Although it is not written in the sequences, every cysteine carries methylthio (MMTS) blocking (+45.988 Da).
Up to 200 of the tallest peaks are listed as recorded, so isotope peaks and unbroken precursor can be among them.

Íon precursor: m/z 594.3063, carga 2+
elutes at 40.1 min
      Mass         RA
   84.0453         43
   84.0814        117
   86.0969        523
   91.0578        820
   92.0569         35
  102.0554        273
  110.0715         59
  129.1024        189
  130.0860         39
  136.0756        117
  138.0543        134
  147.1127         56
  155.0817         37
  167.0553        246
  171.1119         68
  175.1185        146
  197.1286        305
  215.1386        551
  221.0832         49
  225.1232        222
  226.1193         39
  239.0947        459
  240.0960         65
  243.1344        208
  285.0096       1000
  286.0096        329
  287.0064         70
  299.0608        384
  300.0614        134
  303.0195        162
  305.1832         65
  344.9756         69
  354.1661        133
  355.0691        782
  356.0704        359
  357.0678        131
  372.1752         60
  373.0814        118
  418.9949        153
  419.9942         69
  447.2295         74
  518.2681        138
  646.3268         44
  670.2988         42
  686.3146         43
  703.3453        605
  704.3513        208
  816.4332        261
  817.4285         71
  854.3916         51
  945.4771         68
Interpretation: ELEIGQAGSQR (secure)
Elemental formula: C48H82N16O19
Calculated mass: 1186.5942 Da
Share of listed intensity explained: 35%
Cleavages seen: 7 of 10
Source protein: Condensin complex subunit 1 (NCAPD2, Q15021)
Protein positions: 1302-1312
Protein's organism: Homo sapiens
Order not shown by the fragments: E1-L2, G8-Q10
Labelled peaks:
- y(7), 703.35
- a(2), 215.14
- immonium L/I, 86.10
- a(1), 102.06
- y(8), 816.43
- b(2)-H2O, 225.12
- y(7) 13C, 704.35
- b(2), 243.13
- y(1), 175.12
- y(5), 518.27
- b(3)-H2O, 354.17
- y(4), 447.23
- y(9), 945.48
- b(3), 372.18
- y(6), 646.33
- y(7)-NH3, 686.31
- immonium E-H2O, 84.05

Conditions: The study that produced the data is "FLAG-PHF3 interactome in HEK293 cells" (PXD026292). Sample origin: Homo sapiens. Digestion: trypsin. MS instrument: Q Exactive | fragmentation: HCD.